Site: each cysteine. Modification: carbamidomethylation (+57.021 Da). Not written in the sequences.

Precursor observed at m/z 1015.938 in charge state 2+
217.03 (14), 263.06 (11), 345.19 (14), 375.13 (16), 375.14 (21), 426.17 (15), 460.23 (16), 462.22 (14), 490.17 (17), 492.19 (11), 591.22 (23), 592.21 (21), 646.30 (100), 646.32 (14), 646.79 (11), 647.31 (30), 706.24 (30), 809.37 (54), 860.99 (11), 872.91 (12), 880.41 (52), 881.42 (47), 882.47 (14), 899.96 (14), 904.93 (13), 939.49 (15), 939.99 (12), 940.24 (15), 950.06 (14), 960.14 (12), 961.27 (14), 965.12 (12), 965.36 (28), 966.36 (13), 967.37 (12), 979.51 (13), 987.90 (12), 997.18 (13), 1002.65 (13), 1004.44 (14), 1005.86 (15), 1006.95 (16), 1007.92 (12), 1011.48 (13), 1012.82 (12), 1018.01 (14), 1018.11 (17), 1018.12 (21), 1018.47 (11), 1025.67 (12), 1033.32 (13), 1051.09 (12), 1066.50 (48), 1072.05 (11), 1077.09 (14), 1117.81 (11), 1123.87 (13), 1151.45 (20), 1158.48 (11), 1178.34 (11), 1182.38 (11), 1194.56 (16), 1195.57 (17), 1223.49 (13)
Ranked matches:
1. M[Oxidation]NLDTDMQWAYWDGLR, 0.99
Mods: oxidation on M1 | Formula: C89H127N23O28S2 | Cleavages seen: 11 of 15 | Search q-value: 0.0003 | Residues the ladder does not order: M1-L3, G14-R16
Fragment assignments:
345.19	y3+
375.14	b3+
460.23	y4+
462.22	a4+
490.17	b4+
591.22	b5+
646.30	y5+
706.24	b6+
809.37	y6+
880.41	y7+
965.36	b8+
966.36	b8+ iso1
1006.95	p-H2O++
1066.50	y8+
1151.45	b9+
1194.56	y9+

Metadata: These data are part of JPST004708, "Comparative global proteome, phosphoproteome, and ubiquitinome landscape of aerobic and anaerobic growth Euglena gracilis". The sample originates from Euglena gracilis. Experimental condition: strain: NIES-48; material: cells; treatment: anaerobic (sealed, dark, no shaking, 2 days); medium: nitrogen-free modified Cramer-Myers medium pH 3.5; extract: K-epsilon-GG ubiquitin remnant peptide enrichment; method: timsTOF HT, 60 min gradient, DDA. The peptides come from proteins digested with trypsin. Fragment tolerance: 0.5 m/z.